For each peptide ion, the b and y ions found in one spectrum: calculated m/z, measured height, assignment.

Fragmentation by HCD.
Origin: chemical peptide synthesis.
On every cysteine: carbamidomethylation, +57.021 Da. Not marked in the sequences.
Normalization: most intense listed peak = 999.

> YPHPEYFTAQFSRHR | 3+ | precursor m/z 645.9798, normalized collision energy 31
ion at 175.119, 128 [y1]
ion at 261.123, 52 [b2]
ion at 312.178, 16 [y2]
ion at 398.182, 95 [b3]
ion at 575.299, 22 [y9^2+]
ion at 656.831, 99 [y10^2+]
ion at 702.379, 80 [y5]
ion at 721.352, 133 [y11^2+]
ion at 769.879, 999 [y12^2+]
ion at 838.408, 204 [y13^2+]
ion at 886.934, 19 [y14^2+]

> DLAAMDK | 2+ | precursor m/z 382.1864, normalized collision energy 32
ion at 147.113, 338 [y1]
ion at 229.118, 358 [b2]
ion at 262.140, 834 [y2]
ion at 300.155, 51 [b3]
ion at 371.193, 7 [b4]
ion at 393.180, 447 [y3]
ion at 464.217, 438 [y4]
ion at 535.254, 999 [y5]
ion at 648.339, 11 [y6]

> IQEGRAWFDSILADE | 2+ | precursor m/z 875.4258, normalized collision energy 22
ion at 148.060, 162 [y1]
ion at 242.150, 185 [b2]
ion at 263.087, 450 [y2]
ion at 334.124, 443 [y3]
ion at 371.193, 64 [b3]
ion at 428.214, 7 [b4]
ion at 447.209, 746 [y4]
ion at 494.754, 6 [b8^2+]
ion at 552.267, 34 [b9^2+]
ion at 560.293, 86 [y5]
ion at 584.315, 64 [b5]
ion at 595.783, 450 [b10^2+]
ion at 647.325, 105 [y6]
ion at 652.325, 999 [b11^2+]
ion at 655.352, 106 [b6]
ion at 708.867, 910 [b12^2+]
ion at 744.386, 647 [b13^2+]
ion at 754.854, 17 [y13^2+]
ion at 762.352, 105 [y7]
ion at 801.899, 832 [b14^2+]
ion at 818.884, 39 [y14^2+]
ion at 841.432, 245 [b7]
ion at 909.420, 100 [y8]
ion at 988.500, 195 [b8]
ion at 1095.499, 38 [y9]
ion at 1103.527, 173 [b9]
ion at 1166.536, 12 [y10]
ion at 1190.559, 163 [b10]
ion at 1303.643, 677 [b11]
ion at 1379.659, 43 [y12]
ion at 1416.727, 359 [b12]
ion at 1487.764, 103 [b13]
ion at 1508.702, 97 [y13]
ion at 1602.791, 10 [b14]

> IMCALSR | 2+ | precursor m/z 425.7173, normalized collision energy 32
ion at 175.119, 122 [y1]
ion at 245.132, 82 [b2]
ion at 262.151, 68 [y2]
ion at 303.655, 22 [y5^2+]
ion at 369.175, 17 [y6^2+]
ion at 375.235, 101 [y3]
ion at 405.162, 7 [b3]
ion at 446.272, 248 [y4]
ion at 476.200, 7 [b4]
ion at 589.284, 55 [b5]
ion at 606.303, 999 [y5]
ion at 737.343, 464 [y6]

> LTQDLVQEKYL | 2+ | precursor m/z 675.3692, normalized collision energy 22
ion at 132.102, 106 [y1]
ion at 215.139, 395 [b2]
ion at 295.165, 746 [y2]
ion at 343.198, 129 [b3]
ion at 423.260, 397 [y3]
ion at 458.225, 341 [b4]
ion at 528.290, 125 [b9^2+]
ion at 552.303, 382 [y4]
ion at 568.303, 851 [y9^2+]
ion at 571.309, 442 [b5]
ion at 609.822, 999 [b10^2+]
ion at 618.827, 312 [y10^2+]
ion at 670.377, 470 [b6]
ion at 680.361, 765 [y5]
ion at 779.430, 632 [y6]
ion at 798.436, 262 [b7]
ion at 892.514, 191 [y7]
ion at 927.478, 346 [b8]
ion at 1007.541, 485 [y8]
ion at 1055.573, 835 [b9]
ion at 1135.599, 604 [y9]
ion at 1218.636, 237 [b10]
ion at 1236.647, 109 [y10]

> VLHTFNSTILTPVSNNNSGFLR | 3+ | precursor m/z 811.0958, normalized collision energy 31
ion at 175.119, 270 [y1]
ion at 213.160, 65 [b2]
ion at 288.203, 81 [y2]
ion at 451.266, 65 [b4]
ion at 492.293, 127 [y4]
ion at 579.325, 152 [y5]
ion at 598.335, 141 [b5]
ion at 602.807, 672 [y11^2+]
ion at 614.340, 157 [b11^2+]
ion at 653.331, 149 [y12^2+]
ion at 693.368, 139 [y6]
ion at 712.378, 142 [b6]
ion at 799.410, 110 [b7]
ion at 807.411, 163 [y7]
ion at 900.457, 291 [b8]
ion at 921.454, 254 [y8]
ion at 1008.486, 698 [y9]
ion at 1013.541, 382 [b9]
ion at 1107.554, 192 [y10]
ion at 1126.625, 205 [b10]
ion at 1204.607, 999 [y11]
ion at 1227.673, 119 [b11]
ion at 1305.655, 181 [y12]

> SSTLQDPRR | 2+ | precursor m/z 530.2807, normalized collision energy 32
ion at 175.071, 50 [b2]
ion at 175.119, 445 [y1]
ion at 276.119, 140 [b3]
ion at 336.183, 47 [y5^2+]
ion at 389.203, 131 [b4]
ion at 392.725, 78 [y6^2+]
ion at 428.273, 999 [y3]
ion at 443.249, 123 [y7^2+]
ion at 486.765, 65 [y8^2+]
ion at 543.300, 46 [y4]
ion at 632.289, 167 [b6]
ion at 671.358, 84 [y5]
ion at 885.442, 132 [b8]